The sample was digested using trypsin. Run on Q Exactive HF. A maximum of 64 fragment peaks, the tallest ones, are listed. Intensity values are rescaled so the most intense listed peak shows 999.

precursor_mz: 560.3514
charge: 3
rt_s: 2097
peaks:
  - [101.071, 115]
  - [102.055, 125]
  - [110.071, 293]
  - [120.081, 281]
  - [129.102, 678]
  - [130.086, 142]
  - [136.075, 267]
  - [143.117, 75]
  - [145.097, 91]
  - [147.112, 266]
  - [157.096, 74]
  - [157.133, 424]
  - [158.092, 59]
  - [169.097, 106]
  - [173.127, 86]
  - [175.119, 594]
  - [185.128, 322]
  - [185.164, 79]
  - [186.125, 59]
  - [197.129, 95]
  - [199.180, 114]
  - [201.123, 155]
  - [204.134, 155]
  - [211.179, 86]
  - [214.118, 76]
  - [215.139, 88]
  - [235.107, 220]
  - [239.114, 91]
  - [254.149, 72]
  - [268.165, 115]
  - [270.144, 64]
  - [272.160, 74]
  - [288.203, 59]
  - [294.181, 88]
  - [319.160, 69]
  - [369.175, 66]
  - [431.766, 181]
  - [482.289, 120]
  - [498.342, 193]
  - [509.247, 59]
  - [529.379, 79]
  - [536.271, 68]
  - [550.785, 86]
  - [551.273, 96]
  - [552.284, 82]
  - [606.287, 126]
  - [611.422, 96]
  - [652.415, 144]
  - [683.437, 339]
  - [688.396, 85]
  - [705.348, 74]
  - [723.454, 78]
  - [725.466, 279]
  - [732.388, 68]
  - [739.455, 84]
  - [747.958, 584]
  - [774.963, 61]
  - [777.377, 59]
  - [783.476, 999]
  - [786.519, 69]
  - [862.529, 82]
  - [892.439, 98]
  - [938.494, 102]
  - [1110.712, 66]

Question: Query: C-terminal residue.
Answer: Arginine (R).

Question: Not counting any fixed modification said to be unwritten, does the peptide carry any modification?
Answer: No reportable modification.

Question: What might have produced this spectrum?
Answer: IAEVRPQVSGIILKR
Confidence in the match: confident

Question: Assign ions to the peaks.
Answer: 175.119 y1, 529.379 y4, 786.519 y7, 683.437 y12++, 747.958 y13++, 783.476 y14++, 185.128 b2, 158.092 y1-NH3, 774.963 y14-NH3++, 157.133 a2, 101.071 imm. Q, 102.055 imm. E

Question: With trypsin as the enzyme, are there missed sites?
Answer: The count is 1, after K14.